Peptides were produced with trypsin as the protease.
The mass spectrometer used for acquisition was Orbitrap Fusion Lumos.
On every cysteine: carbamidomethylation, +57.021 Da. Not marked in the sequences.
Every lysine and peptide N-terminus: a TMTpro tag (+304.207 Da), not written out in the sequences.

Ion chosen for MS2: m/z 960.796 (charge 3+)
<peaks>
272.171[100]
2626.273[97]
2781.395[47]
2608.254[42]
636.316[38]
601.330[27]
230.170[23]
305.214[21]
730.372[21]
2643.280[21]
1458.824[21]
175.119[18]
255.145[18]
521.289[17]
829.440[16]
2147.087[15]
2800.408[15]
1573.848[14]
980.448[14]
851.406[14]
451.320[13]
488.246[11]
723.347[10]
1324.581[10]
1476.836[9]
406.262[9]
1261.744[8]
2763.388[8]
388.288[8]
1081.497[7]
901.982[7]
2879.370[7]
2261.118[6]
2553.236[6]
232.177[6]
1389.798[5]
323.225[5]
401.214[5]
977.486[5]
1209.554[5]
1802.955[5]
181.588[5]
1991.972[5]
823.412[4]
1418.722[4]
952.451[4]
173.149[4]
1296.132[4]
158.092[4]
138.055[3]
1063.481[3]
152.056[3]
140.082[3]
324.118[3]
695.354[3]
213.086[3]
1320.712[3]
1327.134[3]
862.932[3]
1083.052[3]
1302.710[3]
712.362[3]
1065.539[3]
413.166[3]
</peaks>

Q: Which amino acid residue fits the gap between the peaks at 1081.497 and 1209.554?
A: Measured gap 128.057 versus residue mass 128.059: a match to glutamine (Q).

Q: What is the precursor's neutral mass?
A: The neutral mass is 2879.366 Da, from (m/z − 1.00728) × 3.

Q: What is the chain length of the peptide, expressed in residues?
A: 19 amino acid residues.

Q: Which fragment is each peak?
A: 158.092 [y1-NH3], 175.119 [y1], 255.145 [y2-NH3], 272.171 [y2], 305.214 [cleaved tag], 401.214 [y3], 406.262 [b1], 488.246 [y4], 521.289 [b2], 601.330 [y5], 636.316 [b3], 695.354 [a4], 712.362 [y6-H2O], 723.347 [b4], 730.372 [y6], 823.412 [a5], 829.440 [y7], 851.406 [b5], 901.982 [y13-H3PO4++], 952.451 [a6], 977.486 [b12-H3PO4++], 980.448 [b6], 1063.481 [b7-H2O], 1081.497 [b7], 1209.554 [b8], 1261.744 [y8], 1324.581 [b9], 1389.798 [y9], 1458.824 [y10-H3PO4], 1573.848 [y11-H3PO4], 1802.955 [y13-H3PO4], 2147.087 [y16-H3PO4]

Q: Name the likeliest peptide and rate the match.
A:
#1 TDDSQETQDS(+79.97)QKVELSEPR	99%

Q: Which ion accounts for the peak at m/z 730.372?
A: The peak at m/z 730.372 comes from y6, that is, the last 6 residues (ELSEPR), charge 1+.

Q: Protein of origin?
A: DNA replication licensing factor MCM3 (Mcm3, P25206), residues 729 to 747.

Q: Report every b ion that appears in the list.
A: b1, b2, b3, b4, b5, b6, b7, b8 and b9.